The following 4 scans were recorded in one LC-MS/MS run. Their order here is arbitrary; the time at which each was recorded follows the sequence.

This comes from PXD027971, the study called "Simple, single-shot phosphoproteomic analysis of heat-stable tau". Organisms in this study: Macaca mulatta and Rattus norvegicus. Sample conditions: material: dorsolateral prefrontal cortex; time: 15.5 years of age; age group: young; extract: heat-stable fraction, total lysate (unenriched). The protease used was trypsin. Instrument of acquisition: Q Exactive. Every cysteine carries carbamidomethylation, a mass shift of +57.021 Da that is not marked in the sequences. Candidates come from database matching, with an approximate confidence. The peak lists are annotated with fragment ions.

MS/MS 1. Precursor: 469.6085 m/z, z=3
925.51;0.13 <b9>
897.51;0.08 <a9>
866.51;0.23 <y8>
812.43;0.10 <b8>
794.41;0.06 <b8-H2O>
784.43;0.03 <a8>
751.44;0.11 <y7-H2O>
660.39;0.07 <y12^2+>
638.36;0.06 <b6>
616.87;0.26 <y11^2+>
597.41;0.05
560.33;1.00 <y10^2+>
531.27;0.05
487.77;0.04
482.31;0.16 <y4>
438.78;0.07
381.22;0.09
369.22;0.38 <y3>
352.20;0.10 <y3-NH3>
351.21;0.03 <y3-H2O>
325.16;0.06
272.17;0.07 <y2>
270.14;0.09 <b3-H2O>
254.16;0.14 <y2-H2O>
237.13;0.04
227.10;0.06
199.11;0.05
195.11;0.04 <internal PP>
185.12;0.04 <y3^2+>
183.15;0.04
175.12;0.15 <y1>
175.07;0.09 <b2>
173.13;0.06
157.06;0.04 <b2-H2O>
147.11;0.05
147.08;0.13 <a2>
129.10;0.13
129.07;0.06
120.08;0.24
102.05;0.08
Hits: {"SSLPRPSSILPPR": 0.99}
Elution time: 99.4 minutes

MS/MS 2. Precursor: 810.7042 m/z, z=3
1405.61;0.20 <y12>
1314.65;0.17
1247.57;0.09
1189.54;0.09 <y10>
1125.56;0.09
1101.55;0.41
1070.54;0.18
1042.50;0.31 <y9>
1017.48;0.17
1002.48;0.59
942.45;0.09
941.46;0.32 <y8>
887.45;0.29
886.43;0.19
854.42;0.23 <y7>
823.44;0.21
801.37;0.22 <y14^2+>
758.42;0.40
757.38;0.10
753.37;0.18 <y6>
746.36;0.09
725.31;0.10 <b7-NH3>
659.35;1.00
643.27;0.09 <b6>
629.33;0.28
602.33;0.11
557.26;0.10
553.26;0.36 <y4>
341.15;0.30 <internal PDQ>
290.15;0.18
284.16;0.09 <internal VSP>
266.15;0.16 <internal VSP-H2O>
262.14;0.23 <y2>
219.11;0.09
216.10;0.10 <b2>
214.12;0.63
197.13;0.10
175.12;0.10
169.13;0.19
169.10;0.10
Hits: {"QSSPDQVSPVSEM(+15.99)TSTSLYQDK": 0.99}
Elution time: 81.5 minutes

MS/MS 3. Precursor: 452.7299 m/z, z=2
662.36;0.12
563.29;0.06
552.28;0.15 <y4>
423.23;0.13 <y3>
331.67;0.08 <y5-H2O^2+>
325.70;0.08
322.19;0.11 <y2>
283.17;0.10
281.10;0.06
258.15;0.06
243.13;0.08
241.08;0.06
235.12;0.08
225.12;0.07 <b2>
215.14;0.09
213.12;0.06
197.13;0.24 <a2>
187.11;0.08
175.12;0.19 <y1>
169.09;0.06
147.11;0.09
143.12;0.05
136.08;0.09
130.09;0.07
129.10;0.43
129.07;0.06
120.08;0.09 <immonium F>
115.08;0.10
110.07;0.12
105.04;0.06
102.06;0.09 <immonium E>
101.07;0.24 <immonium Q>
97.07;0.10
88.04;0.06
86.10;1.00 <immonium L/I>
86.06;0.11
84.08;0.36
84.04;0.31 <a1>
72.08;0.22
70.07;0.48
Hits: {"(-17.03)-QLQETFR": 0.99}
Elution time: 86.7 minutes

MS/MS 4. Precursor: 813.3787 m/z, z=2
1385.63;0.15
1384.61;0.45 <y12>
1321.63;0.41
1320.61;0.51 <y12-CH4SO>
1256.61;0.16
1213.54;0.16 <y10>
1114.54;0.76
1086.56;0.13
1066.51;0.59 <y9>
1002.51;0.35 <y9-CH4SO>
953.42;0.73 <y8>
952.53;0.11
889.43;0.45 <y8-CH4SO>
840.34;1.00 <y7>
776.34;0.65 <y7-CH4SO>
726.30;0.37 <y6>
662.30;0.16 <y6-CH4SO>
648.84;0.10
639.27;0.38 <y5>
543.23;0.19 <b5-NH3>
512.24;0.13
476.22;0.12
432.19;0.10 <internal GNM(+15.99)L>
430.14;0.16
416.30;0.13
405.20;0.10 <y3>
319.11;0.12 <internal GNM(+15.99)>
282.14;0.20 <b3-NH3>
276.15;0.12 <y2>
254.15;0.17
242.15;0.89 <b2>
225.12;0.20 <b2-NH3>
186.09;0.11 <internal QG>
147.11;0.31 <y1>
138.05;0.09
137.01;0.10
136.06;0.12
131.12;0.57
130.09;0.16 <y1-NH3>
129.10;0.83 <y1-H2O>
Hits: {"LQGNM(+15.99)LLNSSM(+15.99)EEK": 0.99}
Elution time: 66.5 minutes